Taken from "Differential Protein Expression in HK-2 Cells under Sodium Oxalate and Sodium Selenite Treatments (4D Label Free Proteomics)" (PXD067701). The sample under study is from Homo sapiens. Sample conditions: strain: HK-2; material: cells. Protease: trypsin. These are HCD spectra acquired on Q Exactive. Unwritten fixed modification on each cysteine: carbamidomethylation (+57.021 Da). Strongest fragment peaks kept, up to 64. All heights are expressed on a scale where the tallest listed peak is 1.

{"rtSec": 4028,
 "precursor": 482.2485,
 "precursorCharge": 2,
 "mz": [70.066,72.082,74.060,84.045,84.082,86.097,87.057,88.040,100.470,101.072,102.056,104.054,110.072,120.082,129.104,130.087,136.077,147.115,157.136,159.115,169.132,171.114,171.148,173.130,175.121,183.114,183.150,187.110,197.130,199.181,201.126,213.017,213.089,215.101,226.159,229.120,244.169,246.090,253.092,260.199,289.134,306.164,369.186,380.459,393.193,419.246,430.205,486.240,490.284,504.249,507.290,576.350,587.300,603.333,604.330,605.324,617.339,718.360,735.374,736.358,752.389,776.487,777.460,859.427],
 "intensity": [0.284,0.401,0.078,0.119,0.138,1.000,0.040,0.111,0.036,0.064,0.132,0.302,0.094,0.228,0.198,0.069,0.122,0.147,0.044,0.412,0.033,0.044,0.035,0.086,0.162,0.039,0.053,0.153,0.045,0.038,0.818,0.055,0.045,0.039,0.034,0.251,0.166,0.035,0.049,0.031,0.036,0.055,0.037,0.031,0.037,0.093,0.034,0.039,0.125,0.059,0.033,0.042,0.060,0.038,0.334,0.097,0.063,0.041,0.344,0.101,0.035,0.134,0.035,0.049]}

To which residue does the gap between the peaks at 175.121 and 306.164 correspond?
Gap: 131.043 | Match: methionine (M) | Residue mass: 131.040

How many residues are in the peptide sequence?
The peptide is 8 residues long.

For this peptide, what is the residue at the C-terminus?
Arginine, written R.

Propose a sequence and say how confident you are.
#1 DLMNALMR (99%)

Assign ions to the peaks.
86.097 [L/I immonium], 87.057 [N immonium], 88.040 [a1], 104.054 [M immonium], 175.121 [y1], 201.126 [a2], 229.120 [b2], 289.134 [y2-NH3], 306.164 [y2], 419.246 [y3], 490.284 [y4], 587.300 [y5-NH3], 604.330 [y5], 735.374 [y6]

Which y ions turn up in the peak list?
y1, y2, y3, y4, y5 and y6.